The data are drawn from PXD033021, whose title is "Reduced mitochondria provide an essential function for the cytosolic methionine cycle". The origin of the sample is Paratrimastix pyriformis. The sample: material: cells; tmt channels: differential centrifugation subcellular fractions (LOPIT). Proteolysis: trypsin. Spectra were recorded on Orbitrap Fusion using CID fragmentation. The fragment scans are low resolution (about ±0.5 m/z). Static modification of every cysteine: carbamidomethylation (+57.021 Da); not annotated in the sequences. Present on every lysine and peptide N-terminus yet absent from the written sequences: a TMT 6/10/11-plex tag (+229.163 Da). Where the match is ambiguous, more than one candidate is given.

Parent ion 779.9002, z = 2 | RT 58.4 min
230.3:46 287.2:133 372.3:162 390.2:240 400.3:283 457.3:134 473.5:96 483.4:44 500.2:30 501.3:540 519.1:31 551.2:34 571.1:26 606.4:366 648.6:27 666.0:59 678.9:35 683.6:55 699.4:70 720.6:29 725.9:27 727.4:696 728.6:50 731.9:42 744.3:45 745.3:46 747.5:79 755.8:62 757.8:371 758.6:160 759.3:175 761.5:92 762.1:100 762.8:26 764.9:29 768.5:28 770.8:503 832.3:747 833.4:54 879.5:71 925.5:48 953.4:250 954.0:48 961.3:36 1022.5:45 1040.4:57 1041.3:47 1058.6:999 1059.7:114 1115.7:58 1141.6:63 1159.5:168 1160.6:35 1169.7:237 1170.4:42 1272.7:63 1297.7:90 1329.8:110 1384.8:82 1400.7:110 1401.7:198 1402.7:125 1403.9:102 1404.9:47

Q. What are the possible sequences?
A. GLTPEPESEGASR (prob. 99%)

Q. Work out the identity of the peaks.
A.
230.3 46 none
287.2 133 b1
372.3 162 a2
390.2 240 y4
400.3 283 b2
457.3 134 none
473.5 96 a3
483.4 44 b3-H2O
500.2 30 none
501.3 540 b3
519.1 31 y5
551.2 34 none
571.1 26 none
606.4 366 y6
648.6 27 none
666.0 59 none
678.9 35 none
683.6 55 none
699.4 70 a5
720.6 29 none
725.9 27 none
727.4 696 b5
728.6 50 none
731.9 42 none
744.3 45 none
745.3 46 none
747.5 79 none
755.8 62 none
757.8 371 none
758.6 160 none
759.3 175 none
761.5 92 none
762.1 100 none
762.8 26 none
764.9 29 none
768.5 28 none
770.8 503 prec-H2O²⁺
832.3 747 y8
833.4 54 y8 iso1
879.5 71 none
925.5 48 a7
953.4 250 b7
954.0 48 none
961.3 36 y9
1022.5 45 b8-H2O
1040.4 57 none
1041.3 47 none
1058.6 999 y10
1059.7 114 y10 iso1
1115.7 58 none
1141.6 63 none
1159.5 168 y11
1160.6 35 y11 iso1
1169.7 237 b9
1170.4 42 none
1272.7 63 y12
1297.7 90 b11
1329.8 110 none
1384.8 82 b12
1400.7 110 none
1401.7 198 none
1402.7 125 none
1403.9 102 none
1404.9 47 none

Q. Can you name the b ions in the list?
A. b1, b2, b3, b5, b7, b9, b11 and b12.

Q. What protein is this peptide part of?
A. BTB domain-containing protein (PAPYR_1720, A0ABQ8UTG3), residues 236 to 248.

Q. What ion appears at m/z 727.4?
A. Ion b5 is the peak at m/z 727.4: the first 5 residues (GLTPE), charge 1+.

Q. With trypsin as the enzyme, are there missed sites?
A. No missed sites.